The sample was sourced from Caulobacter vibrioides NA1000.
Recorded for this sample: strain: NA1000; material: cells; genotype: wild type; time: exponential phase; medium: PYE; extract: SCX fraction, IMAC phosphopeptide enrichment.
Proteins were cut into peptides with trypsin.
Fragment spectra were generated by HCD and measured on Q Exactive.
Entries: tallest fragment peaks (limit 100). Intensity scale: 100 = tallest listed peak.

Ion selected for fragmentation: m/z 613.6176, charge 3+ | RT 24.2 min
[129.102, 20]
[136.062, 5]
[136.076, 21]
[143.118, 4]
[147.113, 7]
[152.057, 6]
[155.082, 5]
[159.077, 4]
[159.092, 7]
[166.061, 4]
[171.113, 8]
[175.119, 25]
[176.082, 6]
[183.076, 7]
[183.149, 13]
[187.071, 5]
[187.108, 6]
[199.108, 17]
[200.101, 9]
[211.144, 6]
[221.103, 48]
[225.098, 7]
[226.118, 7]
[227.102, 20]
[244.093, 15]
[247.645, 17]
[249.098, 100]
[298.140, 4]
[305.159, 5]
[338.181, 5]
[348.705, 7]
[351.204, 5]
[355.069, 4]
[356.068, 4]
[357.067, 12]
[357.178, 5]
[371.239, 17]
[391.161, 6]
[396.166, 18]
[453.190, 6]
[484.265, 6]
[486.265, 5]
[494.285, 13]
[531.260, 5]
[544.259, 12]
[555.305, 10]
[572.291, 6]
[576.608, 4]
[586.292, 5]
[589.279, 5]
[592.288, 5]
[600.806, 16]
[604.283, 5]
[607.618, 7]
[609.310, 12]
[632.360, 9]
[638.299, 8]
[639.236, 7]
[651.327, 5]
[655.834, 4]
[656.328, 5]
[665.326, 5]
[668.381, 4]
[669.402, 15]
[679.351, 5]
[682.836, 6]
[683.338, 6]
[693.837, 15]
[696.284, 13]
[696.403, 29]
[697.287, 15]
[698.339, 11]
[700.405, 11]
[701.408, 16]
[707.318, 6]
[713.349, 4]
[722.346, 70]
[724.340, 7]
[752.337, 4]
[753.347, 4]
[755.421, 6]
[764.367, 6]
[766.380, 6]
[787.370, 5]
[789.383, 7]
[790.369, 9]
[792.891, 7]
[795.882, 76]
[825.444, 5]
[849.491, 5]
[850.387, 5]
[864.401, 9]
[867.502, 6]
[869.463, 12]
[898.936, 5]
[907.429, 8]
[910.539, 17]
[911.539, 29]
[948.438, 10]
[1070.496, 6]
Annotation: {"175.119": "y1 +R", "494.285": "y3 +YR", "247.645": "y3^2", "609.310": "y4 +D", "305.159": "y4^2", "724.340": "y5 +D", "544.259": "y8^2 +YSL", "600.806": "y9^2 +I", "665.326": "y10^2 +E", "693.837": "y11^2 +G", "722.346": "y12^2 +G", "795.882": "y13^2 +F", "576.608": "y14^3 +H", "249.098": "b2 +[Gln->pyro-Glu]-QH", "396.166": "b3 +F", "453.190": "b4 +G", "752.337": "b7 +GEI", "592.288": "y4-NH3", "707.318": "y5-NH3", "907.429": "y7-NH3", "1070.496": "y8-NH3", "656.328": "y10-H2O^2", "713.349": "y12-H2O^2", "787.370": "y13-NH3^2", "221.103": "a2", "607.618": "parent-H2O^3", "159.077": "int GE-CO", "187.071": "int GE", "244.093": "int GGE", "357.178": "int GGEI", "391.161": "int FGGE", "136.076": "imm. Y"}
Sequence: [Gln->pyro-Glu]-QHFGGEIYSLDDYRR
Posterior probability: 99%
PTMs: cyclisation to pyroglutamate on the N-terminus
Chemical formula: C82H115N23O26
Calculated mass: 1837.8384 Da
Mass error: -4.0 ppm
Protein match: Alkaline phosphatase (CCNA_01636, A0A0H3C7W8)
Residues: 212-226
Taxon: Caulobacter vibrioides
Stretches of unproven order: Y8-L10, Y13-R14